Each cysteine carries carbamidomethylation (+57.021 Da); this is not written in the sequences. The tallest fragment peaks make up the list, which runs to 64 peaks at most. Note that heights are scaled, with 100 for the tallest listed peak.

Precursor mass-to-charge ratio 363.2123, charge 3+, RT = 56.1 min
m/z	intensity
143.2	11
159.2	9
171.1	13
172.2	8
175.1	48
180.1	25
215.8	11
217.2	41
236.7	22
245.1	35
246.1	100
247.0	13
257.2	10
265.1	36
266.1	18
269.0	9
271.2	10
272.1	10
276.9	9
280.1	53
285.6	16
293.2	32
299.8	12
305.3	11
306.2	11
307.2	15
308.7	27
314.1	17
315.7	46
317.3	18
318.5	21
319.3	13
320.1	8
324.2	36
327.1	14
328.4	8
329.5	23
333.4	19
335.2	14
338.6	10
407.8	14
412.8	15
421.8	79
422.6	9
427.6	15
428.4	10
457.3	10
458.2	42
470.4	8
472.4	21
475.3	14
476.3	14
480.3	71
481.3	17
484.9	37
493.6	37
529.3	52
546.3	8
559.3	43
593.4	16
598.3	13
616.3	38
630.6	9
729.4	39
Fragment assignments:
y1 175.1
y2 246.1
y4 472.4
y4^2 236.7
y5 529.3
y5^2 265.1
y6^2 315.7
b2 272.1
b4 458.2
b5 559.3
b5^2 280.1
b6 616.3
b6^2 308.7
b8^2 421.8
b9^2 457.3
b6-H2O 598.3
b3^2 or y3^2 180.1
y7 or b7 729.4
Proposed sequence: DRSVTGLIAR [99%]
Modifications: none | Formula: C45H82N16O15 | Calculated monoisotopic mass: 1086.6146 Da | Matched intensity: 47% | Backbone bonds with an ion: 6 of 9 | Protein match: Phosphoribosylformylglycinamidine synthase (ade3, O14228) | Location: 670-679 | Species: Schizosaccharomyces pombe | Precursor neutral mass: 1086.615 Da | Order not fixed by the main ion series: D1-R2, S3-V4

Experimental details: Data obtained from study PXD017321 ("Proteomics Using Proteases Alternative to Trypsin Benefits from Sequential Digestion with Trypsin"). Sample species: Schizosaccharomyces pombe OY26. Recorded for this sample: strain: oy26; material: whole cell lysate; extract: in-gel digest with AspN. The protein sample was treated with Asp-N for digestion. The instrument in this experiment was LTQ Orbitrap Elite; ions were fragmented by CID. Expect fragment mass errors of up to 0.5 m/z.